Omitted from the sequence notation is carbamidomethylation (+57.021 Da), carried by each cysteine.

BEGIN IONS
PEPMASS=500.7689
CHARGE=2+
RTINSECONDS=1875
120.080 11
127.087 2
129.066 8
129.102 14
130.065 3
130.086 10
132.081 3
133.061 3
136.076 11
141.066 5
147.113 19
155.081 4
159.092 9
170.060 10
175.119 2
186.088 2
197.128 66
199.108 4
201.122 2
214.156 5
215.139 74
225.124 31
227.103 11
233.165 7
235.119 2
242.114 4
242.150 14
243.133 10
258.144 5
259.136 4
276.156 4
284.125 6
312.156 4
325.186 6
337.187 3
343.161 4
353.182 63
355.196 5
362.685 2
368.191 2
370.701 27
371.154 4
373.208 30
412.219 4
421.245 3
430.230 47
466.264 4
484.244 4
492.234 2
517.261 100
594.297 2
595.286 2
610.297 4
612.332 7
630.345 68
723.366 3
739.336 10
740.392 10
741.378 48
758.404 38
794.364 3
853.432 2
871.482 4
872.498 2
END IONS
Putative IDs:
* ELQLSGPEK - very high, 99%
Modifications: none
Molecular formula: C43H73N11O16
Calculated monoisotopic mass: 999.5237 Da
Mass error: -0.4 ppm
Share of listed intensity explained: 77%
Backbone bonds with an ion: 8 of 8
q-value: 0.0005
Source protein: Inter-alpha-trypsin inhibitor heavy chain 3b, tandem duplicate 1 (LOC127372346, A0A8P4KPX1)
Organism: Dicentrarchus labrax
Observed mass: 999.523 Da
Peak labels: internal GP-CO = 127.087, y(1)-H2O = 129.102, y(1)-NH3 = 130.086, y(1) = 147.113, internal GP = 155.081, internal PE-CO = 199.108, internal LS = 201.122, internal LQ-CO = 214.156, a(2) = 215.139, b(2)-H2O = 225.124, internal PE = 227.103, internal SGP = 242.114, internal LQ = 242.150, b(2) = 243.133, y(2)-H2O = 258.144, y(5)++ = 259.136, y(2) = 276.156, internal GPE = 284.125, b(3)-H2O = 353.182, y(3)-H2O = 355.196, y(7)-H2O++ = 370.701, internal SGPE = 371.154, y(3) = 373.208, y(4)-H2O = 412.219, y(4) = 430.230, b(4)-H2O = 466.264, y(5) = 517.261, y(6)-H2O = 612.332, y(6) = 630.345, y(7)-H2O = 740.392, y(7)-NH3 = 741.378, y(7) = 758.404, y(8) = 871.482

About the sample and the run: The sample was sourced from Dicentrarchus labrax. Experimental condition: material: blood serum. For digestion, trypsin was used. These spectra were measured on Orbitrap Exploris 480.